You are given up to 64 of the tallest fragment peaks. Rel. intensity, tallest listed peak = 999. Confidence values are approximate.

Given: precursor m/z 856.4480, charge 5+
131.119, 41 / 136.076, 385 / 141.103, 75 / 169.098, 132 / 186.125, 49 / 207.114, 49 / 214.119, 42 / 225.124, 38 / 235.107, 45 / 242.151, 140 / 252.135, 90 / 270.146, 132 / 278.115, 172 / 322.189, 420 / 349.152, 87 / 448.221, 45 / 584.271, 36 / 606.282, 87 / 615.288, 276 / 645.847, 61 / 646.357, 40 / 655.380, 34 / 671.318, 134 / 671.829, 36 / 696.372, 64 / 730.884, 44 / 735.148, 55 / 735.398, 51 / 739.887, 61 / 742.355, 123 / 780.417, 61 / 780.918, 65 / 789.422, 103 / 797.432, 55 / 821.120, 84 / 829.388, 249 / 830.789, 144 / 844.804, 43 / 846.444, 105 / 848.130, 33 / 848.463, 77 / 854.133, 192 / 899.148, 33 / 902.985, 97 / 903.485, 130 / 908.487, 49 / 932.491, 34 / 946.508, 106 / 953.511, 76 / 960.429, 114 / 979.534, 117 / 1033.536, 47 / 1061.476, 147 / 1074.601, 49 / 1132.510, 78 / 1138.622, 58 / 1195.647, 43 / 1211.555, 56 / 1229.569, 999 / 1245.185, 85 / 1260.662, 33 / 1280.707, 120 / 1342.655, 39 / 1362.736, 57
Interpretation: LQSNPHLKEGSVTSVNLTKLEGGVAYNVIPATMSASFDFR
How sure: confident
Precursor mass error: +5.7 ppm
Matched intensity: 87%
Bonds covered: 23 of 39
Residues the ladder does not order: L1-Q2, S3-V12, K19-E21, S36-D38, F39-R40
Marked peaks:
136.076: imm. Y
141.103: int. PA-CO
169.098: int. PA
186.125: int. VN-CO
207.114: int. AY-CO
214.119: int. VN
225.124: b2-NH3
235.107: int. AY
242.151: b2
252.135: int. PAT-H2O
270.146: int. PAT
278.115: int. YN
322.189: y2
349.152: int. AYN
448.221: int. VAYN
606.282: y11-H2O^2+
615.288: y11^2+
645.847: b12^2+
671.318: y5
671.829: y12^2+
696.372: b13^2+
730.884: b14-H2O^2+
739.887: b14^2+
742.355: y6
780.417: b15-H2O^2+
780.918: b15-H2O^2+ M+1
789.422: b15^2+
797.432: b23^3+
829.388: y7
846.444: b16^2+
854.133: b25^3+
902.985: b17^2+
903.485: b17^2+ M+1
908.487: b26^3+
946.508: b27^3+
953.511: b18^2+
960.429: y8
979.534: b28^3+
1061.476: y9
1132.510: y10
1138.622: b21^2+
1195.647: b23^2+
1211.555: y11-H2O
1229.569: y11
1245.185: b24^2+
1280.707: b25^2+
1342.655: y12

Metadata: Biological source: Homo sapiens. The sample was digested using trypsin. Fragmentation | HCD.